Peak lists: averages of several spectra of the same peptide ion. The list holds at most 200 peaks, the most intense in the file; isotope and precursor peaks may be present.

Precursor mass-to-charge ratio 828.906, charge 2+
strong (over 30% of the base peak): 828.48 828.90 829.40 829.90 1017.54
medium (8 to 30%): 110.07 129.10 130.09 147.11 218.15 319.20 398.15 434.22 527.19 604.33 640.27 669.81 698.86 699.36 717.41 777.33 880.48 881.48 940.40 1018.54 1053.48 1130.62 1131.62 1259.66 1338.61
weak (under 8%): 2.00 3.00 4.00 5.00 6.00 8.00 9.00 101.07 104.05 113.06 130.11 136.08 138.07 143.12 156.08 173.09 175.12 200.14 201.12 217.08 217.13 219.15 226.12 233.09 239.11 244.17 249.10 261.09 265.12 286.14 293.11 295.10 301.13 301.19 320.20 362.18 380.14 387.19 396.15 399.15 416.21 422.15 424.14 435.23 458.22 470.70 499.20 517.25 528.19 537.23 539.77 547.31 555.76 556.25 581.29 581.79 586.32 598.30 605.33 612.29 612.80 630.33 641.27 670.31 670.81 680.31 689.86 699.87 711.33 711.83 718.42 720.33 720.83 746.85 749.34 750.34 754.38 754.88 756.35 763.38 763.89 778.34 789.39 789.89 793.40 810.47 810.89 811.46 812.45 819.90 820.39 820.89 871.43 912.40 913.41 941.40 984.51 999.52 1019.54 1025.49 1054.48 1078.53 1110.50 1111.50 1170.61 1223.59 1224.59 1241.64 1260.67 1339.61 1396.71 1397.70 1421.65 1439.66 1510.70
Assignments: 147.11: y1, 218.15: y2, 319.20: y3, 434.22: y4, 547.31: y5, 604.33: y6, 717.41: y7, 880.48: y8, 1017.54: y9, 1130.62: y10, 1259.66: y11, 630.33: y11^2+, 1396.71: y12, 698.86: y12^2+, 763.38: y13^2+, 261.09: b2, 398.15: b3, 527.19: b4, 640.27: b5, 777.33: b6, 940.40: b7, 470.70: b7^2+, 1053.48: b8, 1110.50: b9, 555.76: b9^2+, 1223.59: b10, 1338.61: b11, 669.81: b11^2+, 1439.66: b12, 720.33: b12^2+, 1510.70: b13, 129.10: y1-H2O, 130.09: y1-NH3, 200.14: y2-H2O, 201.12: y2-NH3, 301.19: y3-H2O, 416.21: y4-H2O, 586.32: y6-H2O, 999.52: y9-H2O, 1241.64: y11-H2O, 689.86: y12-H2O^2+, 754.38: y13-H2O^2+, 380.14: b3-H2O, 1421.65: b12-H2O, 711.33: b12-H2O^2+, 746.85: b13-H2O^2+, 233.09: a2, 499.20: a4, 612.29: a5, 749.34: a6, 912.40: a7, 1025.49: a8, 819.90: precursor-H2O^2+, 828.90: precursor^2+, 173.09: internal TA, 217.08: internal DT, 286.14: internal GID, 301.13: internal HY, 387.19: internal GIDT, 396.15: internal EHE, 517.25: internal HELH, 104.05: immonium M, 110.07: immonium H, 136.08: immonium Y, 130.11: y1-H2O iso1, 219.15: y2 iso1, 320.20: y3 iso1, 399.15: b3 iso1, 435.23: y4 iso1, 528.19: b4 iso1, 556.25: b9^2+ iso1, 605.33: y6 iso1, 641.27: b5 iso1, 670.31: b11^2+ iso1, 670.81: b11^2+ iso2, 699.36: y12^2+ iso1, 699.87: y12^2+ iso2, 711.83: b12-H2O^2+ iso1, 718.42: y7 iso1, 720.83: b12^2+ iso1, 750.34: a6 iso1, 754.88: y13-H2O^2+ iso1, 763.89: y13^2+ iso1, 778.34: b6 iso1, 820.39: precursor-H2O^2+ iso1, 820.89: precursor-H2O^2+ iso2, 829.40: precursor^2+ iso1, 829.90: precursor^2+ iso2, 881.48: y8 iso1, 913.41: a7 iso1, 941.40: b7 iso1, 1018.54: y9 iso1, 1019.54: y9 iso2, 1054.48: b8 iso1, 1111.50: b9 iso1, 1131.62: y10 iso1, 1224.59: b10 iso1, 1260.67: y11 iso1, 1339.61: b11 iso1, 1397.70: y12 iso1
Candidates:
1) MEHELHYIGIDTAK | near certain, 99%
Elemental formula: C73H113N19O23S; Backbone bonds with an ion: 13 of 13; Residues whose order the peaks leave open: none

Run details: Species: Escherichia coli. The method of fragmentation was HCD.